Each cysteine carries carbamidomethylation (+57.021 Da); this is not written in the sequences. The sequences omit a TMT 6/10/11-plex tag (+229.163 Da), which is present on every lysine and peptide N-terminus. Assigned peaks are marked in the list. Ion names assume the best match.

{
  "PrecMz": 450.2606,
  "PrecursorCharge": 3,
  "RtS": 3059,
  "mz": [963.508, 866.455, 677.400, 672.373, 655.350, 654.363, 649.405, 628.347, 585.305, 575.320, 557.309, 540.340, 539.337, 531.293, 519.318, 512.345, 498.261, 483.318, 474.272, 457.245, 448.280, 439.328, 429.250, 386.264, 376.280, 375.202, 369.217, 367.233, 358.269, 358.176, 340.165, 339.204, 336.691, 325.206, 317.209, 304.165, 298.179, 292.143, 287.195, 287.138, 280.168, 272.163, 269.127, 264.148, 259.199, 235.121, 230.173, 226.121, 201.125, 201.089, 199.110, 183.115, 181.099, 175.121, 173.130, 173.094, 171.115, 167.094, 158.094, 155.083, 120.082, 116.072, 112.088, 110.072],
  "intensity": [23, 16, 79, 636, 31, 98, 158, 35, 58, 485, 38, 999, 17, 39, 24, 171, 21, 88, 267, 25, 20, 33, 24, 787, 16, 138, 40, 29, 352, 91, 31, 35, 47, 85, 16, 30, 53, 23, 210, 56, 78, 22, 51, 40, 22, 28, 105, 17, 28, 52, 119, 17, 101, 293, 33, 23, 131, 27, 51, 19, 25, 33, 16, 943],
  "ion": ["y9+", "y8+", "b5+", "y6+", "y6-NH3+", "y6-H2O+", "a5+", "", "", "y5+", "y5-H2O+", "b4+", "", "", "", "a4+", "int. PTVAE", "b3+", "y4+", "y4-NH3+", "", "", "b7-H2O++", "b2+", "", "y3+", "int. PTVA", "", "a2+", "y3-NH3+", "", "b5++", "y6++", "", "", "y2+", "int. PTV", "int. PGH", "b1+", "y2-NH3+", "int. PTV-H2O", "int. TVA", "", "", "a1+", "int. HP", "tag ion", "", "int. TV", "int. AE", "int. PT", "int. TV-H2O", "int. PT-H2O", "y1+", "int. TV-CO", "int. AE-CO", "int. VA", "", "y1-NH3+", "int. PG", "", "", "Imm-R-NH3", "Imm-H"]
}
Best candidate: GVPGHPTVAER, probability 0.99
Modifications: only the fixed ones; Formula: C56[13C]4H98N17[15N]O17; Precursor error: +10.2 ppm; Matched intensity: 92%; Bond coverage: 10 of 10; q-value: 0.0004; Species: Desulfitobacterium hafniense; Precursor neutral mass: 1347.760 Da; Cleavage: one end was not made by the enzyme; Order not shown by the fragments: none

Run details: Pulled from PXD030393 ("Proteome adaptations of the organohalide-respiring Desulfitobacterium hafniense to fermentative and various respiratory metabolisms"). The analysed material came from Desulfitobacterium hafniense DCB-2. Conditions of this sample: strain: DCB-2; material: cells; extract: OFF-Gel peptide fraction; fraction: 09. Enzyme used for proteolysis: trypsin. MS2 spectra: HCD, acquired on Orbitrap Fusion Lumos.